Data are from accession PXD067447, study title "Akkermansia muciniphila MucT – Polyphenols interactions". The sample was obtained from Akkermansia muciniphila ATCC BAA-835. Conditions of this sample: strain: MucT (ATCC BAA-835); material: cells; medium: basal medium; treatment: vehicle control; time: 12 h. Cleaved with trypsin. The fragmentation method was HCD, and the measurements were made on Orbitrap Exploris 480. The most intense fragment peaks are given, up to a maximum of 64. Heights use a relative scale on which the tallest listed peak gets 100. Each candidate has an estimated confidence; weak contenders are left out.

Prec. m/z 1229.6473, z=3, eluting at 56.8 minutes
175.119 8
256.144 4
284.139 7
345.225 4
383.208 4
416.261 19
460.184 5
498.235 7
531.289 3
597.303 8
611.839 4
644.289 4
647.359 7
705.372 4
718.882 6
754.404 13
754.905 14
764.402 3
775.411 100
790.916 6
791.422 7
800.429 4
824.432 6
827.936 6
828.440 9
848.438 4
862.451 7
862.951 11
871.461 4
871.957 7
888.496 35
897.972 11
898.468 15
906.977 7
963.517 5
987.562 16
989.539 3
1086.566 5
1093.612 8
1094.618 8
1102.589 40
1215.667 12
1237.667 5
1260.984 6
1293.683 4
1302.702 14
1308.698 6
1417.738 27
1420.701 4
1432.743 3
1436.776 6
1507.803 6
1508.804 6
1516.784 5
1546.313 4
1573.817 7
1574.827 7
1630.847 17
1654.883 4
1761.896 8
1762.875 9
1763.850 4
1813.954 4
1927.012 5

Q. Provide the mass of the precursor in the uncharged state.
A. 3685.920 Da, found by subtracting 1.00728 from the m/z and multiplying the difference by 3.

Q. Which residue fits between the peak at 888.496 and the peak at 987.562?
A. The gap equals 99.066 and corresponds to valine (V), which has a residue mass of 99.068.

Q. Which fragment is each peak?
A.
  775.411 y7
  1102.589 y10
  888.496 y8
  1417.738 y13
  416.261 y4
  1630.847 y16
  987.562 y9
  898.468 b17-NH3^2+
  1302.702 y12
  754.905 b14^2+ isotope
  754.404 b14^2+
  1215.667 y11
  897.972 b17-H2O^2+
  862.951 b16-NH3^2+
  828.440 b15^2+ isotope
  175.119 y1
  597.303 b5
  1094.618 b9 isotope
  1761.896 y17
  1093.612 b9
  1574.827 y15 isotope
  862.451 b16-H2O^2+
  284.139 int PW
  498.235 b4
  1573.817 y15
  871.957 b16^2+ isotope
  906.977 b17^2+
  718.882 b13^2+
  1508.804 b14 isotope
  1308.698 b12
  827.936 b15^2+
  824.432 b7
  1436.776 b13
  1507.803 b14
  963.517 b18^2+
  1237.667 b11
  1516.784 y14
  383.208 int PWV
  871.461 b16^2+
  345.225 y3
  1654.883 b15
  256.144 int PW-CO
  531.289 y5

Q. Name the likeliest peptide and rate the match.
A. VDPWVNLLRGSAQAFSAIMGGVDSIDVLPFDAAVR
Estimated probability: 0.90
Could also be: n/a

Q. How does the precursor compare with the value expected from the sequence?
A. With a calculated m/z of 1229.6382, the error comes to +7.4 ppm.

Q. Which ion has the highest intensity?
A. The m/z 775.411 peak is y7, meaning the last 7 residues (PFDAAVR), charge 1+.